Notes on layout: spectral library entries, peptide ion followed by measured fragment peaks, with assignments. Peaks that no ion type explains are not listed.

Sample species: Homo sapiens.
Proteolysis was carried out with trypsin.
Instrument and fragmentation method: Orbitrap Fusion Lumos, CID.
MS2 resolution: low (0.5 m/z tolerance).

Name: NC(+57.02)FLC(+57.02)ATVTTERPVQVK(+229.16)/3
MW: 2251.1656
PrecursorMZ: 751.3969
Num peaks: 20
275.15 20 b2
422.20 38 b3
423.19 9 b3 13C
478.59 22 y6++
535.30 16 b4
536.27 6 b4 13C
543.16 15 y7++
593.75 32 y8++
644.27 100 y9++
693.88 46 y10++
695.35 8 b5
713.81 21 y16+++
743.95 17 y11++
779.49 13 y12++
799.62 12 y5
800.57 6 y5 13C
850.79 18 y13-H2O++
859.46 35 y13++
949.53 9 b8-NH3
989.57 22 y15++
Chance of being right: 99%

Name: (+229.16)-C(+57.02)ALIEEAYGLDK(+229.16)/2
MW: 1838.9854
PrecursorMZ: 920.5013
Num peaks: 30
362.31 10 a1
376.30 68 y1
390.25 22 b1
433.28 9 a2
461.30 32 b2
491.33 16 y2
546.40 10 a3
574.38 67 b3
604.40 8 y3
661.50 41 y4
687.46 59 b4
816.55 57 b5
824.56 46 y5
895.58 52 y6
911.60 19 precursor-H2O++
945.59 57 b6
1006.63 9 y7-H2O
1016.66 50 b7
1024.65 38 y7
1135.69 14 y8-H2O
1153.66 79 y8
1154.69 8 y8 13C
1179.67 41 b8
1236.75 17 b9
1266.77 53 y9
1349.81 19 b10
1379.86 29 y10
1450.85 30 y11
1464.81 100 b11
1465.82 9 b11 13C
Chance of being right: 99%